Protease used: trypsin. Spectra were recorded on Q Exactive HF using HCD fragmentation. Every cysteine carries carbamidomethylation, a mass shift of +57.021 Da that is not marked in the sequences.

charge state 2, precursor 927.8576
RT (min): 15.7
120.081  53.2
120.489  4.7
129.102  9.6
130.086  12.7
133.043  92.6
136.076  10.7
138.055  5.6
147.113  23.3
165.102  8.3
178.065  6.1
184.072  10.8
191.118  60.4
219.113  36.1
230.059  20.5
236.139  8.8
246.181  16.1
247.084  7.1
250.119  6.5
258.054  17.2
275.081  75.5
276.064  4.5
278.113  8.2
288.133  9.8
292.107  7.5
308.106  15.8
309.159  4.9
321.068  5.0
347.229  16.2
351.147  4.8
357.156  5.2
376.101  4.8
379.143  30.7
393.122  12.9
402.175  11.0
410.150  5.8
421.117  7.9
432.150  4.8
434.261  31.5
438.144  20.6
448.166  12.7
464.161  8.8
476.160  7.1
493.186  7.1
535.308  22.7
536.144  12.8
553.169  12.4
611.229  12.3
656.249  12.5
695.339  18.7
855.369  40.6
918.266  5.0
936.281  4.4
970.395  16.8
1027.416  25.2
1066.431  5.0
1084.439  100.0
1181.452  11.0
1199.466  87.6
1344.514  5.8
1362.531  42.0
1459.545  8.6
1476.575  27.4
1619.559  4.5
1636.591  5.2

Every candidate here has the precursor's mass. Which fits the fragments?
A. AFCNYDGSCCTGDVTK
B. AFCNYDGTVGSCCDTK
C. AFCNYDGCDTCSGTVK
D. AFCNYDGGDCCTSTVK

Choice D, AFCNYDGGDCCTSTVK. Matches among the b and y ions: 12 for A, 11 for B, 13 for C and 18 for D.

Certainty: near certain
Ion assignments: y1 at 147.113; y2 at 246.181; y3 at 347.229; y4 at 434.261; y5 at 535.308; y6 at 695.339; y7 at 855.369; y8 at 970.395; y9 at 1027.416; y10 at 1084.439; y11 at 1199.466; y12 at 1362.531; y13 at 1476.575; y14 at 1636.591; b2 at 219.113; b3 at 379.143; b4 at 493.186; b5 at 656.249; y1-H2O at 129.102; y1-NH3 at 130.086; y10-H2O at 1066.431; y11-H2O at 1181.452; y12-H2O at 1344.514; y13-NH3 at 1459.545; b4-NH3 at 476.160; a2 at 191.118; a3 at 351.147; int. CN-CO at 247.084; int. NY-CO at 250.119; int. CN at 275.081; int. DC at 276.064; int. NY at 278.113; int. FC at 308.106; int. CC at 321.068; int. CNY at 438.144; int. CNYD at 553.169; Imm-F at 120.081; Imm-C(cam) at 133.043; Imm-Y at 136.076